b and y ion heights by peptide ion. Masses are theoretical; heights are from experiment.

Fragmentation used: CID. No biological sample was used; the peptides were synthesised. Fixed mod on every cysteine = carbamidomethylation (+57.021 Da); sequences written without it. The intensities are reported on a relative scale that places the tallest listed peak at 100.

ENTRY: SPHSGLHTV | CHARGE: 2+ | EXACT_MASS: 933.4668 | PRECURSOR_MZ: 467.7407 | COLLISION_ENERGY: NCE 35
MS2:
[185.092,1] = b2,
[219.134,3] = y2,
[235.142,1] = y4++,
[307.169,1] = y6++,
[322.151,1] = b3,
[356.193,1] = y3,
[358.677,1] = b7++,
[375.698,100] = y7++,
[409.183,12] = b4,
[409.201,12] = b8++,
[424.225,1] = y8++,
[526.298,1] = y5,
[579.289,1] = b6,
[613.330,3] = y6,
[716.347,1] = b7,
[750.389,1] = y7,
[817.395,1] = b8,
[847.442,1] = y8
//

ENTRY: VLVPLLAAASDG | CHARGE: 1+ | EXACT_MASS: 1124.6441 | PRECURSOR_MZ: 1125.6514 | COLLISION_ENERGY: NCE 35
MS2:
[312.228,1] = b3,
[349.135,1] = y4,
[409.281,1] = b4,
[420.173,1] = y5,
[491.210,1] = y6,
[522.365,2] = b5,
[604.294,4] = y7,
[635.449,14] = b6,
[706.486,23] = b7,
[717.378,1] = y8,
[777.523,39] = b8,
[814.430,61] = y9,
[848.560,100] = b9,
[913.499,13] = y10,
[935.592,39] = b10,
[1026.583,1] = y11,
[1050.619,73] = b11
//

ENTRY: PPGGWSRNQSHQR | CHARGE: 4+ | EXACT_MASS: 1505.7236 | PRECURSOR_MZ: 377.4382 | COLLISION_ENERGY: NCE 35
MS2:
[147.417,1] = y3+++,
[152.092,1] = y2++,
[175.119,2] = y1,
[176.428,1] = y4+++,
[195.113,1] = b2,
[219.114,1] = y5+++,
[220.622,1] = y3++,
[252.134,1] = b3,
[257.128,1] = y6+++,
[264.138,1] = y4++,
[303.178,4] = y2,
[328.167,1] = y5++,
[338.173,1] = y8+++,
[369.688,3] = b7++,
[385.189,1] = y6++,
[400.199,1] = y9+++,
[402.192,3] = b11+++,
[419.206,2] = y10+++,
[426.709,1] = b8++,
[438.213,9] = y11+++,
[440.236,3] = y3,
[444.878,1] = b12+++,
[463.239,1] = y7++,
[470.564,100] = y12+++,
[490.738,3] = b9++,
[495.235,1] = b5,
[506.755,3] = y8++,
[527.268,1] = y4,
[534.255,2] = b10++,
[582.267,1] = b6,
[599.795,1] = y9++,
[602.784,1] = b11++,
[628.306,5] = y10++,
[655.327,1] = y5,
[656.816,11] = y11++,
[705.343,1] = y12++,
[769.370,1] = y6,
[852.411,1] = b8
//

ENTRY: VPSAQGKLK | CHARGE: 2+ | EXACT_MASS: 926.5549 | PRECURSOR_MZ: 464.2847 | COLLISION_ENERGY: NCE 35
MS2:
[147.113,2] = y1,
[197.128,6] = b2,
[223.160,1] = y4++,
[260.197,3] = y2,
[284.160,3] = b3,
[287.190,1] = y5++,
[334.690,1] = b7++,
[355.198,3] = b4,
[366.224,10] = y7++,
[388.292,2] = y3,
[391.232,3] = b8++,
[414.751,100] = y8++,
[445.313,15] = y4,
[483.256,5] = b5,
[540.278,2] = b6,
[573.372,5] = y5,
[644.409,5] = y6,
[668.373,6] = b7,
[731.441,20] = y7,
[781.457,8] = b8,
[828.494,6] = y8
//

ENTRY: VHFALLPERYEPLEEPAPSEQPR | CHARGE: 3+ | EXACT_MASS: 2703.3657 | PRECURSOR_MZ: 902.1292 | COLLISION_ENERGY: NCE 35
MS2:
[265.140,1] = y4++,
[272.172,1] = y2,
[341.208,1] = b6++,
[357.182,4] = y6++,
[384.203,12] = b3,
[392.701,1] = y7++,
[400.230,2] = y3,
[441.227,5] = y8++,
[454.255,1] = b8++,
[455.240,6] = b4,
[529.273,1] = y4,
[532.306,1] = b9++,
[568.324,14] = b5,
[570.270,1] = y10++,
[613.838,1] = b10++,
[616.305,2] = y5,
[626.812,1] = y11++,
[675.338,25] = y12++,
[678.359,13] = b11++,
[681.408,43] = b6,
[713.358,17] = y6,
[726.885,5] = b12++,
[739.860,1] = y13++,
[778.461,2] = b7,
[783.427,11] = b13++,
[784.395,6] = y7,
[821.391,1] = y14++,
[847.949,29] = b14++,
[881.448,65] = y8,
[907.504,1] = b8,
[912.470,24] = b15++,
[960.996,4] = b16++,
[963.963,3] = y16++,
[996.515,17] = b17++,
[1010.490,16] = y9,
[1012.490,100] = y17++,
[1045.041,1] = b18++,
[1063.605,2] = b9,
[1069.032,35] = y18++,
[1125.574,28] = y19++,
[1139.533,6] = y10,
[1153.079,3] = b20++,
[1161.092,37] = y20++,
[1217.108,2] = b21++,
[1226.668,3] = b10,
[1234.626,96] = y21++,
[1252.617,1] = y11,
[1349.670,8] = y12,
[1355.711,18] = b11,
[1452.763,1] = b12,
[1478.712,1] = y13,
[1565.848,2] = b13,
[1641.776,1] = y14,
[1694.890,1] = b14,
[1823.933,4] = b15
//

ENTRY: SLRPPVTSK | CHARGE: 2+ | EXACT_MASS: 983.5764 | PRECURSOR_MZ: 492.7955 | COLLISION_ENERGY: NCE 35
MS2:
[147.113,11] = y1,
[201.123,8] = b2,
[227.642,1] = b4++,
[234.145,44] = y2,
[266.160,1] = y5++,
[276.169,2] = b5++,
[325.703,4] = b6++,
[335.193,49] = y3,
[357.224,81] = b3,
[376.227,11] = b7++,
[392.737,12] = y7++,
[419.743,9] = b8++,
[434.261,2] = y4,
[449.279,4] = y8++,
[454.277,3] = b4,
[531.314,3] = y5,
[551.330,2] = b5,
[628.366,87] = y6,
[650.398,100] = b6,
[751.446,84] = b7,
[784.468,12] = y7,
[838.478,68] = b8,
[897.552,1] = y8
//